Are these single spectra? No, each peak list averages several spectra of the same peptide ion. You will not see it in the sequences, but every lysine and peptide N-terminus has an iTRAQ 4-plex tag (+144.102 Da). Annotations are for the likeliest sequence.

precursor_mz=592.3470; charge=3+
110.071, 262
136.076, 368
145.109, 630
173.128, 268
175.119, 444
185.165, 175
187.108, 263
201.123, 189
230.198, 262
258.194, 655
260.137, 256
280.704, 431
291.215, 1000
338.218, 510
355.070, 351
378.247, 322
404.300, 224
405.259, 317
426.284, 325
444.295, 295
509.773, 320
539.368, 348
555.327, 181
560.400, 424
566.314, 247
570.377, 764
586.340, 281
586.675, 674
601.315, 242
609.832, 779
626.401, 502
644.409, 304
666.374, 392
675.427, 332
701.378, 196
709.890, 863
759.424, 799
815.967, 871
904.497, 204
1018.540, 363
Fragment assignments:
ion	m/z
intact tag	145.11
int(SL-CO)	173.13
y1	175.12
int(VS)	187.11
int(SL)	201.12
a1	230.20
b1	258.19
y3²⁺	280.70
y4²⁺	338.22
b3-H2O	426.28
b3	444.30
y7²⁺	509.77
b4-H2O	539.37
y3	560.40
y8²⁺	566.31
parent-H2O³⁺	586.34
parent-NH3³⁺	586.68
y9-NH3²⁺	601.32
y9²⁺	609.83
b5-H2O	626.40
b5	644.41
y10²⁺	666.37
y4	675.43
y11-NH3²⁺	701.38
y11²⁺	709.89
y12²⁺	759.42
y6	904.50
y7	1018.54
Best match: LVSLSINNDDIKR (confidence 0.99)
Modifications: only the fixed ones; Theoretical neutral mass: 1774.0192 Da; Explained intensity: 69%; Backbone bonds with an ion: 10 of 12

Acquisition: The origin of the sample is Plasmodium falciparum. The data were collected using HCD fragmentation.